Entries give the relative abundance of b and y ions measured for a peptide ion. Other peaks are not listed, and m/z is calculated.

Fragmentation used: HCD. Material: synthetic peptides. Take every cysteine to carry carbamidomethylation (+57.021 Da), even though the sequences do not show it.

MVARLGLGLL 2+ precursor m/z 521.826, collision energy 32
132.102: 27 y1
231.116: 12 b2
245.186: 12 y2
302.207: 3 y3
399.736: 5 b8^2
458.254: 5 b4
571.338: 2 b5
585.397: 2 y6
628.360: 8 b6
741.444: 17 b7
798.465: 100 b8
812.535: 69 y8
911.549: 46 b9

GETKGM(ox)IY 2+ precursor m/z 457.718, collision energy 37
182.081: 100 y1
187.071: 46 b2
288.119: 5 b3
295.165: 16 y2
416.214: 5 b4
473.235: 17 b5
620.271: 36 b6
728.365: 8 y6
733.355: 3 b7

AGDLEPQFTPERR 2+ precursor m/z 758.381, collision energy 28
175.119: 12 y1
244.093: 8 b3
331.220: 21 y2
357.177: 4 b4
486.219: 9 b5
515.775: 84 y8^2
557.315: 4 y4
580.296: 3 y9^2
636.838: 100 y10^2
658.363: 3 y5
694.352: 5 y11^2
711.331: 1 b7
722.863: 1 y12^2
805.432: 3 y6
858.399: 3 b8
959.447: 5 b9
1030.543: 9 y8
1185.542: 4 b11
1341.643: 6 b12

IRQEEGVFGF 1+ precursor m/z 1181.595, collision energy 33
223.108: 3 y2
270.192: 34 b2
370.176: 11 y3
398.251: 11 b3
527.294: 48 b4
656.336: 100 b5
713.358: 12 b6
812.426: 18 b7
912.410: 7 y8
959.495: 17 b8
1016.516: 24 b9
1068.511: 10 y9

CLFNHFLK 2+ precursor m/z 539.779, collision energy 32
147.113: 100 y1
260.197: 25 y2
274.122: 38 b2
336.650: 5 b5^2
407.265: 21 y3
421.190: 9 b3
459.763: 7 y7^2
544.324: 15 y4
658.367: 28 y5
805.436: 98 y6
819.361: 10 b6
918.520: 12 y7
932.445: 13 b7

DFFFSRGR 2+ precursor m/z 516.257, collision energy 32
175.119: 7 y1
232.140: 4 y2
238.140: 1 y4^2
263.103: 13 b2
311.675: 3 y5^2
385.209: 8 y6^2
388.242: 1 y3
410.171: 4 b3
458.743: 100 y7^2
475.274: 3 y4
622.342: 4 y5
769.410: 3 y6
800.373: 1 b6
857.394: 2 b7

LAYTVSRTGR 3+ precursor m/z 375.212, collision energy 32
175.119: 19 y1
185.128: 12 b2
232.140: 3 y2
245.148: 1 y4^2
288.664: 3 y5^2
333.188: 7 y3
338.198: 9 y6^2
388.722: 32 y7^2
446.748: 1 b8^2
449.239: 1 b4
470.254: 100 y8^2
475.259: 1 b9^2
489.289: 2 y4
505.773: 88 y9^2
576.321: 4 y5
675.390: 3 y6
776.437: 4 y7

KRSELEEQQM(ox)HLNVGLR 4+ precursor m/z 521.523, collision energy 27
175.119: 13 y1
251.143: 6 b4^2
288.203: 3 y2
307.685: 30 b5^2
336.214: 7 y6^2
345.224: 35 y3
372.206: 48 b6^2
404.549: 6 y10^3
404.743: 16 y7^2
436.727: 49 b7^2
444.293: 25 y4
447.563: 7 y11^3
471.558: 29 b11^3
478.261: 37 y8^2
490.577: 4 y12^3
500.757: 27 b8^2
501.278: 100 b4
509.252: 19 b12^3
542.290: 36 y9^2
547.267: 17 b13^3
558.336: 79 y5
564.786: 13 b9^2
580.290: 7 b14^3
599.297: 6 b15^3
606.319: 41 y10^2
614.362: 17 b5
638.304: 7 b10^2
652.330: 8 y16^3
670.841: 71 y11^2
706.833: 23 b11^2
735.362: 27 y12^2
743.405: 22 b6
808.479: 9 y7
872.447: 8 b7

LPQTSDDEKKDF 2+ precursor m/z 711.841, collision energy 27
166.086: 1 y1
211.144: 6 b2
281.113: 2 y2
339.203: 3 b3
391.190: 1 y6^2
409.208: 9 y3
440.250: 3 b4
527.282: 1 b5
537.303: 5 y4
542.743: 1 y9^2
571.788: 16 b10^2
606.773: 9 y10^2
629.302: 28 b11^2
642.309: 4 b6
655.299: 100 y11^2
666.346: 5 y5
757.336: 5 b7
781.373: 4 y6
886.379: 4 b8
896.400: 3 y7
983.432: 9 y8
1014.474: 6 b9
1084.479: 16 y9
1142.569: 2 b10
1212.538: 7 y10
1309.591: 2 y11